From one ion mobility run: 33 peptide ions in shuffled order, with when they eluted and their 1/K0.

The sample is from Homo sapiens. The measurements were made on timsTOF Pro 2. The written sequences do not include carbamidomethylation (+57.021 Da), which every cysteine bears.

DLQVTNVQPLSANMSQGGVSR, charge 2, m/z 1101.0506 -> 1/K0 1.219, RT 70.8 min
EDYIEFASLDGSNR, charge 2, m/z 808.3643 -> 1/K0 1.067, RT 73.1 min
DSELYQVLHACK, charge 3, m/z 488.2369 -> 1/K0 0.821, RT 61.2 min
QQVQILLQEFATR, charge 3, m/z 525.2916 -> 1/K0 0.835, RT 82.8 min
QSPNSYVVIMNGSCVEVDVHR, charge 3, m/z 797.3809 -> 1/K0 1.063, RT 69.5 min
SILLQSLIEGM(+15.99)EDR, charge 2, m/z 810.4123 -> 1/K0 1.078, RT 84.7 min
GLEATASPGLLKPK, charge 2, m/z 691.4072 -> 1/K0 1.072, RT 52.1 min
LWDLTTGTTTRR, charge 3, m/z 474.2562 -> 1/K0 0.842, RT 54.5 min
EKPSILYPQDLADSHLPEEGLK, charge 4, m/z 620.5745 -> 1/K0 0.940, RT 72.2 min
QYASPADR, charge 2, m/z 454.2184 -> 1/K0 0.810, RT 35.5 min
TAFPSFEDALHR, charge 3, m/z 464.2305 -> 1/K0 0.808, RT 66.9 min
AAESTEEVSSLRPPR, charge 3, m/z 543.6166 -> 1/K0 0.879, RT 43.5 min
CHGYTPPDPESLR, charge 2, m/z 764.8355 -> 1/K0 1.031, RT 47.0 min
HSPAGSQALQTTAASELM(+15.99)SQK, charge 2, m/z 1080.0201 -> 1/K0 1.233, RT 49.8 min
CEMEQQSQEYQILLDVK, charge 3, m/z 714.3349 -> 1/K0 0.952, RT 77.8 min
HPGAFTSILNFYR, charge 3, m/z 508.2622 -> 1/K0 0.825, RT 78.1 min
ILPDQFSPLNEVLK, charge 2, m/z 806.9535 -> 1/K0 1.073, RT 88.8 min
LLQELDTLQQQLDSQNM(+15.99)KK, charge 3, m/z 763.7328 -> 1/K0 1.021, RT 73.9 min
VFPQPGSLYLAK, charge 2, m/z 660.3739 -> 1/K0 1.002, RT 70.1 min
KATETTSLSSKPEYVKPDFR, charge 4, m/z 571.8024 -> 1/K0 0.935, RT 44.2 min
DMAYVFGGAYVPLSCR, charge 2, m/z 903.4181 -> 1/K0 1.139, RT 87.4 min
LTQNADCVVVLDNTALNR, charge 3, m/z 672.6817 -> 1/K0 0.975, RT 69.2 min
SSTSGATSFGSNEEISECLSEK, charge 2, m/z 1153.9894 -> 1/K0 1.263, RT 61.1 min
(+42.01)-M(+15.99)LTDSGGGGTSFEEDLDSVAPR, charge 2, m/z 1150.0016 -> 1/K0 1.255, RT 85.5 min
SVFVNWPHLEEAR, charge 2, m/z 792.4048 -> 1/K0 1.073, RT 70.5 min
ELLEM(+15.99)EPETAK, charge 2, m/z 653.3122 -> 1/K0 0.978, RT 45.2 min
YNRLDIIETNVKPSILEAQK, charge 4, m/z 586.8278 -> 1/K0 0.933, RT 69.3 min
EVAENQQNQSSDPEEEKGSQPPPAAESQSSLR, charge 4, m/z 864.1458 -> 1/K0 1.059, RT 40.4 min
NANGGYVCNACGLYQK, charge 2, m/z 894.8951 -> 1/K0 1.119, RT 49.6 min
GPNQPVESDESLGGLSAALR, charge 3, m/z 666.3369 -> 1/K0 0.967, RT 72.0 min
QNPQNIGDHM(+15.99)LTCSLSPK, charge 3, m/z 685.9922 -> 1/K0 0.888, RT 49.7 min
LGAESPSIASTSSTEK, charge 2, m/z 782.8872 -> 1/K0 1.057, RT 42.4 min
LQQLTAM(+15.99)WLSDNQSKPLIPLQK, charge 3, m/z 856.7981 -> 1/K0 0.996, RT 81.5 min